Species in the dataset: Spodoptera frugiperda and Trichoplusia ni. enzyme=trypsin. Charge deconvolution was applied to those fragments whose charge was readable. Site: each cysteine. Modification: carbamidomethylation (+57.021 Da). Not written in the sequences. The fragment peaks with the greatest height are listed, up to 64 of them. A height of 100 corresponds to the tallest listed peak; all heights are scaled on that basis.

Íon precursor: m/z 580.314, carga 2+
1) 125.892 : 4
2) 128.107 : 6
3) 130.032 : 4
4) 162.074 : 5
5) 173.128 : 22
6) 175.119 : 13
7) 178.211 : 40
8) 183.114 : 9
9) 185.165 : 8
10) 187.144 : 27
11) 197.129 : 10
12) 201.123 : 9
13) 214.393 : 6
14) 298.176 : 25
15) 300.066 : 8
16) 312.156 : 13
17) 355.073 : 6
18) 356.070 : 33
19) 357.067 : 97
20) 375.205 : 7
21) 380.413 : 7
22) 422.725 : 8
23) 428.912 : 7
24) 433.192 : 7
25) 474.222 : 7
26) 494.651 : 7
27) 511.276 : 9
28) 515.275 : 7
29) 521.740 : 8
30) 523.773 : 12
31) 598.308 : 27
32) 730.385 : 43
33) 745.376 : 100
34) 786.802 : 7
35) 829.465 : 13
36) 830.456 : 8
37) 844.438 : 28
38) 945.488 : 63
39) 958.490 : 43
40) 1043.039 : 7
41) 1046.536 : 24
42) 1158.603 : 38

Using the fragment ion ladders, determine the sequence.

Since the precursor at m/z 580.314 has charge 2+, its neutral mass is 1158.613 Da.

Start at 19.018 (water plus a proton) and follow the y series from the C-terminus:
y1 175.119: +156.101 = R
y(n) 511.276: +336.157 = residues left unassigned
y(n) 598.308: +87.032 = S
y(n) 745.376: +147.068 = F
y(n) 844.438: +99.062 = V
y(n) 945.488: +101.050 = T
y(n) 1046.536: +101.048 = T
Delta mass, final y ion to intact peptide (MH+): 113.08 = L/I

Together the steps give LTTVFS[336.157 Da]R, with each open stretch written as its mass. Read L as L or I.

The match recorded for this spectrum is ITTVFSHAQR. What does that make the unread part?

The gap of 336.157 is HAQ, calculated 336.155.
The whole peptide comes to 1158.615 Da, against 1158.613 measured.

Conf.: near certain, 99%
Explained peaks:
173.128 → int. TV-CO
175.119 → y(1)
183.114 → int. TV-H2O
187.144 → a(2)
197.129 → b(2)-H2O
201.123 → int. TV
298.176 → b(3)-H2O
422.725 → y(7)++
511.276 → y(4)
523.773 → y(9)++
598.308 → y(5)
745.376 → y(6)
844.438 → y(7)
945.488 → y(8)
1046.536 → y(9)